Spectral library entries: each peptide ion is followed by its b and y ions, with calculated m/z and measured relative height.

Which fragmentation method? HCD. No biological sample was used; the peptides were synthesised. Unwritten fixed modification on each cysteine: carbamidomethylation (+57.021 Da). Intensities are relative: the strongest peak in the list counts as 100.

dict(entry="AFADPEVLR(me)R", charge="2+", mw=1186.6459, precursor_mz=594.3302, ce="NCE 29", productMz=[175.119,219.113,290.150,392.245,405.177,449.759,485.277,557.388,783.484,1013.541], height=[3,4,1,100,1,1,2,1,2,2], label=["y(1)","b(2)","b(3)","y(6)++","b(4)","y(7)++","y(8)++","y(4)","y(6)","b(9)"])

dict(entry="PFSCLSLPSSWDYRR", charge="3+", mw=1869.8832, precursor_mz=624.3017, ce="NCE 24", productMz=[175.119,245.128,247.645,332.160,492.191,494.283,533.757,590.299,605.275,609.310,633.815,690.357,770.372,805.391,813.888,887.422], height=[1,17,5,5,2,1,7,4,3,1,22,13,15,3,100,29], label=["y(1)","b(2)","y(3)++","b(3)","b(4)","y(3)","y(8)++","y(9)++","b(5)","y(4)","y(10)++","y(11)++","y(12)++","b(7)","y(13)++","y(14)++"])

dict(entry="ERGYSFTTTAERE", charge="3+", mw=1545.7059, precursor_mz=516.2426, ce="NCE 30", productMz=[148.060,286.151,303.148,304.162,353.672,370.672,421.196,433.204,504.241,506.236,593.268,605.289,706.337,740.336,807.384,841.384,942.432], height=[2,2,5,5,3,1,6,17,100,5,21,46,32,29,8,9,3], label=["y(1)","b(2)","y(5)++","y(2)","y(6)++","b(6)++","b(7)++","y(3)","y(4)","b(4)","b(5)","y(5)","y(6)","b(6)","y(7)","b(7)","b(8)"])

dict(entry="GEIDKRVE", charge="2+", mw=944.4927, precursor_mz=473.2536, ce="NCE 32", productMz=[148.060,187.071,247.129,266.166,300.155,323.680,350.193,380.222,399.727,403.230,415.182,444.743,531.325,646.352,699.378,759.436], height=[4,33,2,6,3,10,6,44,4,14,2,6,78,100,3,43], label=["y(1)","b(2)","y(2)","y(4)++","b(3)","y(5)++","b(6)++","y(6)++","b(7)++","y(3)","b(4)","y(7)++","y(4)","y(5)","b(6)","y(6)"])

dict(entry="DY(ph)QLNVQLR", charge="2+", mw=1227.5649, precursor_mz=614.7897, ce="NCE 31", productMz=[175.119,288.203,359.064,416.262,487.122,515.330,600.207,629.373,714.249,742.457,813.318,870.516], height=[19,22,54,53,66,41,11,100,3,75,6,42], label=["y(1)","y(2)","b(2)","y(3)","b(3)","y(4)","b(4)","y(5)","b(5)","y(6)","b(6)","y(7)"])

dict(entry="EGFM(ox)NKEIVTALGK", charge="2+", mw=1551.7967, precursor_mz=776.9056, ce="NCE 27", productMz=[147.113,204.134,317.218,388.255,489.303,588.372,610.339,683.874,701.456,712.384,830.498,1064.508,1072.636,1236.593,1349.677,1406.698], height=[59,100,58,38,77,48,57,48,38,43,67,22,37,20,23,12], label=["y(1)","y(2)","y(3)","y(4)","y(5)","y(6)","y(11)++","y(12)++","y(7)","y(13)++","y(8)","b(9)","y(10)","b(11)","b(12)","b(13)"])

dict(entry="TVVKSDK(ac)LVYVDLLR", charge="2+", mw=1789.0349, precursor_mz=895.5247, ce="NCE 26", productMz=[175.119,201.123,300.192,401.287,428.287,515.319,516.314,615.382,630.346,745.932,778.446,795.467,800.451,877.514,913.535,990.598,1012.604,1160.704,1175.667,1275.731,1362.763,1389.762,1490.858], height=[6,32,19,17,6,5,14,6,6,98,52,81,7,31,6,23,17,22,7,22,100,6,22], label=["y(1)","b(2)","b(3)","y(3)","b(4)","b(5)","y(4)","y(5)","b(6)","y(12)++","y(6)","y(13)++","b(7)","y(7)","b(8)","y(8)","b(9)","y(9)","b(10)","y(10)","y(11)","b(12)","y(12)"])

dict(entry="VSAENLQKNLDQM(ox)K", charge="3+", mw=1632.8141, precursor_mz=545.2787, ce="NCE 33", productMz=[147.113,187.108,258.145,294.148,387.187,422.207,537.234,567.303,606.815,614.314,624.324,650.318,688.846,724.364,764.361,767.880,892.456,1212.622,1247.641], height=[63,78,8,46,18,44,98,11,25,7,71,59,20,42,100,66,6,5,14], label=["y(1)","b(2)","b(3)","y(2)","b(4)","y(3)","y(4)","y(9)++","b(11)++","b(6)","y(10)++","y(5)","y(11)++","y(12)++","y(6)","y(13)++","y(7)","b(11)","y(10)"])

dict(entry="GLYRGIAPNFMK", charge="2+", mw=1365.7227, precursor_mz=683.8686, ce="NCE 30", productMz=[147.113,278.153,334.176,414.740,425.222,471.761,490.277,539.265,545.296,598.816,636.317,660.383,707.354,731.420,828.473,877.460,942.516,1089.584,1196.625,1220.625], height=[57,55,1,13,21,25,9,6,31,2,36,23,16,93,2,11,100,77,2,43], label=["y(1)","y(2)","b(3)","b(8)++","y(3)","b(9)++","b(4)","y(4)","b(10)++","y(10)++","y(5)","b(6)","y(6)","b(7)","b(8)","y(8)","b(9)","b(10)","y(10)","b(11)"])

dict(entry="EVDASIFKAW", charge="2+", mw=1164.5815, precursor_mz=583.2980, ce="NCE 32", productMz=[205.097,229.118,276.134,344.145,404.229,415.182,551.298,664.382,751.414,822.451,937.478,961.499], height=[28,28,20,21,63,6,100,35,44,19,52,8], label=["y(1)","b(2)","y(2)","b(3)","y(3)","b(4)","y(4)","y(5)","y(6)","y(7)","y(8)","b(9)"])

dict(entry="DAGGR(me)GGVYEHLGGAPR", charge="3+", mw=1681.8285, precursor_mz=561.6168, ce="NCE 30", productMz=[175.119,187.071,272.172,354.201,400.230,418.722,424.206,457.252,488.728,500.254,557.257,570.336,606.810,613.799,642.310,670.821,684.342,706.339,707.395,748.889,784.408,836.437,847.406,976.448,1113.507], height=[2,2,2,22,8,2,2,100,4,4,70,62,3,16,5,5,12,4,12,5,2,4,13,57,2], label=["y(1)","b(2)","y(2)","y(7)++","y(4)","y(8)++","b(9)++","y(5)","b(10)++","y(9)++","b(11)++","y(6)","y(12)++","b(12)++","b(13)++","b(14)++","b(8)","b(15)++","y(7)","y(15)++","y(16)++","y(8)","b(9)","b(10)","b(11)"])

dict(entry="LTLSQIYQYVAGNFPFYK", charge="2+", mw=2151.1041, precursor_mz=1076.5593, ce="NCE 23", productMz=[147.113,215.139,310.176,415.255,457.245,543.314,554.297,656.398,701.366,815.409,819.461,872.430,943.467,947.520,1042.536,1110.583,1205.599,1209.651,1280.688,1333.658,1451.753,1496.721,1598.821,1609.805], height=[23,7,20,33,7,37,100,43,40,20,10,67,77,33,50,20,37,13,7,20,7,57,13,13], label=["y(1)","b(2)","y(2)","b(4)","y(3)","b(5)","y(4)","b(6)","y(5)","y(6)","b(7)","y(7)","y(8)","b(8)","y(9)","b(9)","y(10)","b(10)","b(11)","y(11)","b(13)","y(12)","b(14)","y(13)"])